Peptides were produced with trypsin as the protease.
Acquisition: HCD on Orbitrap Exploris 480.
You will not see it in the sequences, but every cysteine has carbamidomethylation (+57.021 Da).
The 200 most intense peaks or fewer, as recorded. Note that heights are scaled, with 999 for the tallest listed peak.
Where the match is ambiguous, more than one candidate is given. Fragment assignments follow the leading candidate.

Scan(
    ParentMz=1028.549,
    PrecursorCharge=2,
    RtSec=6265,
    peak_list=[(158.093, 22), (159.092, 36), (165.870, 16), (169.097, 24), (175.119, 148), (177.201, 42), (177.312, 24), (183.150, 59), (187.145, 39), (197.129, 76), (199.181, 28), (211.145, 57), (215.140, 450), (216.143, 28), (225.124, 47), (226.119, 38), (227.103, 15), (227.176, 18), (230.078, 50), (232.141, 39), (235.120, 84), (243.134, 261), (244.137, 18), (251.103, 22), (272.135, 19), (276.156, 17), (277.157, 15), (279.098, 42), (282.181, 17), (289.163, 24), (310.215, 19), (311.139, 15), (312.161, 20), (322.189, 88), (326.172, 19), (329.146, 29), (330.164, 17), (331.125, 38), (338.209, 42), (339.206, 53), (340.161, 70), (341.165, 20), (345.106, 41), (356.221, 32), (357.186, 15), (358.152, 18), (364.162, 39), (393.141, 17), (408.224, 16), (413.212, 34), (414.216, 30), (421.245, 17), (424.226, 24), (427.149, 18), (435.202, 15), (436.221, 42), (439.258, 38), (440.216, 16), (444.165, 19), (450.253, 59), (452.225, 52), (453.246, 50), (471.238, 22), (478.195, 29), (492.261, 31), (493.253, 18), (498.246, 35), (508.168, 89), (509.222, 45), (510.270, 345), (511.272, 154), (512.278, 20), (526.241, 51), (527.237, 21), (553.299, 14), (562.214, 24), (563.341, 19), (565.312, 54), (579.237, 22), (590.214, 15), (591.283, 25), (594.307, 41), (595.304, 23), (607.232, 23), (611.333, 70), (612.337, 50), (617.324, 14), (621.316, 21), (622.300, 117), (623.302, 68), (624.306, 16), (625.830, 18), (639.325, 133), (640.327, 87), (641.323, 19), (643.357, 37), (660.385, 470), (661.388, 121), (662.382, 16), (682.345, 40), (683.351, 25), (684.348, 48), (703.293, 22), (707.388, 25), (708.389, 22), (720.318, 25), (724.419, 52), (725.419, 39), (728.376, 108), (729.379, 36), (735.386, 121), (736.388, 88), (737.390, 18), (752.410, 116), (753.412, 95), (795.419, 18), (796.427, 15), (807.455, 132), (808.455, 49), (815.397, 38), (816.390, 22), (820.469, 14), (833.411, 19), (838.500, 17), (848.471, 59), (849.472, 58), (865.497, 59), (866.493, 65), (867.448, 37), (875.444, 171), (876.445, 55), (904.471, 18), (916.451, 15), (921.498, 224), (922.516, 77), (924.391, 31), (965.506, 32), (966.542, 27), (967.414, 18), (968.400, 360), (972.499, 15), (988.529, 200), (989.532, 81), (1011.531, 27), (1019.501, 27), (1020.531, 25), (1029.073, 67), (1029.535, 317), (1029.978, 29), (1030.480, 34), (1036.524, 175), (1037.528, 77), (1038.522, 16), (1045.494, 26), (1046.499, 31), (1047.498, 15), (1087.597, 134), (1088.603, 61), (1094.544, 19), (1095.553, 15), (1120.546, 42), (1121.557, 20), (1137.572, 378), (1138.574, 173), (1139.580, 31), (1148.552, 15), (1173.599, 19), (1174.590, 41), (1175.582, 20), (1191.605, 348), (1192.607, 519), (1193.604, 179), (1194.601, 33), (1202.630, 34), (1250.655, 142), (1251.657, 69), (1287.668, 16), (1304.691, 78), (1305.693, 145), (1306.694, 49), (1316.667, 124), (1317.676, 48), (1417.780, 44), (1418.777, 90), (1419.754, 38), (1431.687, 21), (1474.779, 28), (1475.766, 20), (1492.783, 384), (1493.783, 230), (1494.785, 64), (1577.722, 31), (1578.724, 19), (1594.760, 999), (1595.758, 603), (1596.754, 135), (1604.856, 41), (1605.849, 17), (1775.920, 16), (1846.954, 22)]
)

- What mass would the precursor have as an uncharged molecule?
  2055.083 Da, calculated as (m/z − 1.00728) × 2.

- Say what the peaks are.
  y2 = 276.156 | y3 = 413.212 | y4 = 510.270 | y8 = 965.506 | y9 = 1094.544 | y10 = 1191.605 | b2 = 211.145 | b3 = 282.181 | b4 = 339.206 | b5 = 453.246 | b6 = 639.325 | b7 = 752.410 | b8 = 865.497 | b12 = 1304.691 | b13 = 1417.780 | y4-H2O = 492.261 | y10-H2O = 1173.599 | y10-NH3 = 1174.590 | b5-NH3 = 436.221 | b6-H2O = 621.316 | b6-NH3 = 622.300 | b7-NH3 = 735.386 | b8-NH3 = 848.471 | b12-NH3 = 1287.668 | a2 = 183.150 | a6 = 611.333 | a7 = 724.419 | immonium W = 159.092 | y4 M+1 = 511.272 | y4 M+2 = 512.278 | a6 M+1 = 612.337 | b6-NH3 M+1 = 623.302 | b6-NH3 M+2 = 624.306 | b6 M+1 = 640.327 | a7 M+1 = 725.419 | b7-NH3 M+1 = 736.388 | b7-NH3 M+2 = 737.390 | b7 M+1 = 753.412 | b8-NH3 M+1 = 849.472 | b8 M+1 = 866.493 | y9 M+1 = 1095.553

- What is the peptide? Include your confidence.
  LPAGNWLIPEVNLEPHEK 0.99

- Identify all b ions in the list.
  b2, b3, b4, b5, b6, b7, b8, b12 and b13.

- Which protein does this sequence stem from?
  Beta-1,3-glucan recognition protein 3 (bGRP3, B5BSX8), residues 298 to 315 (other genes whose proteins hold it: 1).

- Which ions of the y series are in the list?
  y2, y3, y4, y8, y9 and y10.

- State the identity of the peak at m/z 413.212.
  What appears at m/z 413.212 is y3, namely the last 3 residues (HEK), charge 1+.